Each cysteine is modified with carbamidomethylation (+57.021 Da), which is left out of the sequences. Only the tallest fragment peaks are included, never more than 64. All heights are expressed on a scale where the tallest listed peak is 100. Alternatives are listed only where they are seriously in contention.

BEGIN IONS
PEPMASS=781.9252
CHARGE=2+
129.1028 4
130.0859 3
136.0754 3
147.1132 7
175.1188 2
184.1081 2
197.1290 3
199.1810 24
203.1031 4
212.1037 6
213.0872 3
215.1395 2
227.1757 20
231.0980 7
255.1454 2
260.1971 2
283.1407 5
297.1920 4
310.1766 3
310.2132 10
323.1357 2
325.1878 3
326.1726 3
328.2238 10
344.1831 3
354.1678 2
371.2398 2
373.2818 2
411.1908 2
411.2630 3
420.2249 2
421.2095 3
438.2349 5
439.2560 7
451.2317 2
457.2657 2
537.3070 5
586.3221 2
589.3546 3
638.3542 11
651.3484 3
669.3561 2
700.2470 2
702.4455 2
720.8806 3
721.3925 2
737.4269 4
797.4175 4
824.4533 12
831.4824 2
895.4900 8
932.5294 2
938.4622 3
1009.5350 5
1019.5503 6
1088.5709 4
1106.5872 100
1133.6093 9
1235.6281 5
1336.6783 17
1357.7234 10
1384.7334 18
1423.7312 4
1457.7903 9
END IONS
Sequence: ILTEPNASVTVQYK
Estimated confidence: 0.99
Runners-up: nothing close
Modifications: none
Formula: C70H115N17O23
Calculated monoisotopic mass: 1561.8352 Da
Precursor error: +0.4 ppm
Share of listed intensity explained: 74%
Bond coverage: 12 of 13
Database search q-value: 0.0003
Organism: Enterobacter cloacae
Observed mass: 1561.836 Da
Annotation: y(1) +K (147.1132), y(2) +Y (310.1766), y(3) +Q (438.2349), y(4) +V (537.3070), y(5) +T (638.3542), y(6) +V (737.4269), y(7) +S (824.4533), y(8) +A (895.4900), y(9) +N (1009.5350), y(10) +P (1106.5872), y(11) +E (1235.6281), y(12) +T (1336.6783), b(2) +IL (227.1757), b(3) +T (328.2238), b(4) +E (457.2657), y(1)-H2O (129.1028), y(1)-NH3 (130.0859), y(3)-H2O (420.2249), y(3)-NH3 (421.2095), y(10)-H2O (1088.5709), b(3)-H2O (310.2132), b(4)-H2O (439.2560), b(7)-H2O (721.3925), a(2) (199.1810), internal PN-CO (184.1081), internal LT-H2O (197.1290), internal TE-CO (203.1031), internal PN (212.1037), internal TE-H2O (213.0872), internal LT (215.1395), internal TE (231.0980), internal PNA (283.1407), internal LTE-H2O (326.1726), internal LTE (344.1831), imm(Y) (136.0754)

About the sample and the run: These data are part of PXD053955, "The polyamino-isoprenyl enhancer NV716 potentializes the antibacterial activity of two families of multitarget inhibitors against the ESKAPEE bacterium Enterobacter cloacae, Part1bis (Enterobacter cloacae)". The sample under study is from Enterobacter cloacae. Recorded for this sample: strain: ATCC 23355; material: cell lysate; extract: streptavidin enrichment of click-labelled proteins. Protease: trypsin. Measurements were performed with Q Exactive Plus as the instrument. Fragments with a clear isotope pattern were recalculated as singly charged ions.